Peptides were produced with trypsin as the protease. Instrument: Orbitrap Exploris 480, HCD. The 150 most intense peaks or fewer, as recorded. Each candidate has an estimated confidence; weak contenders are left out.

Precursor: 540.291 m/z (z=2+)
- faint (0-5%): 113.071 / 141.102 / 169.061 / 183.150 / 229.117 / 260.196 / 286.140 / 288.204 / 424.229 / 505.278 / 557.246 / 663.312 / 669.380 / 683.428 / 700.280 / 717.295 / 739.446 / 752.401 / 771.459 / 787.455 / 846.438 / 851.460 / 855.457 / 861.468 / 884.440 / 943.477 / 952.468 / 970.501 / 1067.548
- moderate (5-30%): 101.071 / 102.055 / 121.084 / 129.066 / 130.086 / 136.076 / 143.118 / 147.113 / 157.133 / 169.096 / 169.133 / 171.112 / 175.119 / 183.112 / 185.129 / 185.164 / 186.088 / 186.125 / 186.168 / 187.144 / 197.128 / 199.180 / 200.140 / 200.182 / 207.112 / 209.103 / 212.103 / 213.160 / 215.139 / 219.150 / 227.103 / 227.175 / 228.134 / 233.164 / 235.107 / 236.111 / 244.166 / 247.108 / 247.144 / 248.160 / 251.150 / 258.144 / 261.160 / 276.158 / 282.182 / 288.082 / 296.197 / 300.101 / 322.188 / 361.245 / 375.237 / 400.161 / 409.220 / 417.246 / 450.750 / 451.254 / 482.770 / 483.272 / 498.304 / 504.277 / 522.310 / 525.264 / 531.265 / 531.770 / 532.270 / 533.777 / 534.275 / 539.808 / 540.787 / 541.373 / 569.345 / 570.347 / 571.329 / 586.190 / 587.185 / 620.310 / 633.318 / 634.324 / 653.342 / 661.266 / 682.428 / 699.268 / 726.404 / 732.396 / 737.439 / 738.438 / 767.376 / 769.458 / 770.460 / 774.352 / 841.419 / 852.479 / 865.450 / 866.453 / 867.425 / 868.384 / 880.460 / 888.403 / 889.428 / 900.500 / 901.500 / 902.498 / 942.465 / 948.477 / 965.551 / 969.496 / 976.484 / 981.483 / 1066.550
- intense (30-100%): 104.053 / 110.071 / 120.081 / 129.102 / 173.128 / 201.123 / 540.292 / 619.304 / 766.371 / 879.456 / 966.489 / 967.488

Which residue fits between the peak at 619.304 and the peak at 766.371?
The gap equals 147.067 and corresponds to phenylalanine (F), which has a residue mass of 147.068.

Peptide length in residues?
Length: 9 residues.

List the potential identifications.
- ISLFDESIR [firm, 99%]

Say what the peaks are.
y8	966.489
y6	766.371
imm. F	120.081
y7	879.456
y5	619.304
a2	173.128
b2	201.123
y8 isotope	967.488
prec 2+	540.292
y1	175.119
y6 isotope	767.376
y4	504.277
y7 isotope	880.460
b3-H2O	296.197
b2-H2O	183.112
y5 isotope	620.310
imm. E	102.055
y3	375.237
y8-H2O	948.477
imm. F isotope	121.084
y4 isotope	505.278
y2	288.204
Likely also present: QGMDDGIMSIAHLTK, charge 3, m/z 539.60; its peaks: y1 147.113, b2 186.088, y2 248.160, y3 361.245, y4 498.304, y6 682.428, y7 769.458, y8 900.500